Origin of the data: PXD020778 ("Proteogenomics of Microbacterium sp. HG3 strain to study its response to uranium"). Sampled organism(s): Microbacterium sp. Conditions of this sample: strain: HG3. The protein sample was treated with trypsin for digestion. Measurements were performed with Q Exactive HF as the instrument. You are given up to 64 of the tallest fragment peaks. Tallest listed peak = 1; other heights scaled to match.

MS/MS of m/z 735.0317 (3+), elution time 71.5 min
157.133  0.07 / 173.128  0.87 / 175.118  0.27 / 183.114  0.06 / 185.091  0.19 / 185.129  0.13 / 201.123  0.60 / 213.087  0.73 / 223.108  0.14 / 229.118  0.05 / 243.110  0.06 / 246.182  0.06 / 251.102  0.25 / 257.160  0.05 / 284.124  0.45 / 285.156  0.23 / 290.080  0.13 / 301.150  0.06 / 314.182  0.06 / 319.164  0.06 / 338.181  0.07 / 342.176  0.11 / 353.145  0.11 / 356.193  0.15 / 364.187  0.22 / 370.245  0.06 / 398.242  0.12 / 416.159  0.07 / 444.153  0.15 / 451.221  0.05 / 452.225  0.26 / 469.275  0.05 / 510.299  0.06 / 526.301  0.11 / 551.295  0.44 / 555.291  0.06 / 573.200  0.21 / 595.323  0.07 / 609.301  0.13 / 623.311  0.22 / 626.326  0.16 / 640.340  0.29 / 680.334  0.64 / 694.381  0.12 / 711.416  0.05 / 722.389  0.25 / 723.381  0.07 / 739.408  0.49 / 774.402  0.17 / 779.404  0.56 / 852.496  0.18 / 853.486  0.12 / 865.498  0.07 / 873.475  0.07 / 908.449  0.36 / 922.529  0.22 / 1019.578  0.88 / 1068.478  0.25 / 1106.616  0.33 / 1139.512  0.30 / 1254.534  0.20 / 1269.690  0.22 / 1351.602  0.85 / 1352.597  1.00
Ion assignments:
175.118,y1 +R
338.181,y2 +Y
452.225,y3 +N
551.295,y4 +V
680.334,y5 +E
779.404,y6 +V
908.449,y7 +E
1068.478,y8 +C(+57.02)
1139.512,y9 +A
1254.534,y10 +D
1351.602,y11 +P
185.129,b2 +IA
398.242,b5 +GGV
469.275,b6 +A
526.301,b7 +G
640.340,b8 +N
739.408,b9 +V
852.496,b10 +I
623.311,b8-17
722.389,b9-17
157.133,a2
370.245,a5
711.416,a9
185.091,internal-PD-28
213.087,internal-PD
229.118,internal-EV
243.110,internal-AGN
284.124,internal-PDA
285.156,internal-AGGV
290.080,internal-C(+57.02)E
342.176,internal-VAGN
444.153,internal-PDAC(+57.02)
573.200,internal-PDAC(+57.02)E
1352.597,y11 isotope
Putative peptide: IAGGVAGNVIPDAC(+57.02)EVEVNYR
How sure: 99%
Alternative assignments: n/a
PTMs: carbamidomethylation on C14; Chemical formula: C94H151N27O32S; Calculated monoisotopic mass: 2202.0739 Da; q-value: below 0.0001; Order taken from the database: I1-A2, G3-V5
Probably mixed in: SLYSPGYETLLVK, 2+, precursor 735.40. Ions: b2 201.123, y2 246.182, b3 364.187, b4 451.221, y7 865.498, y8 922.529, y9 1019.578, y10 1106.616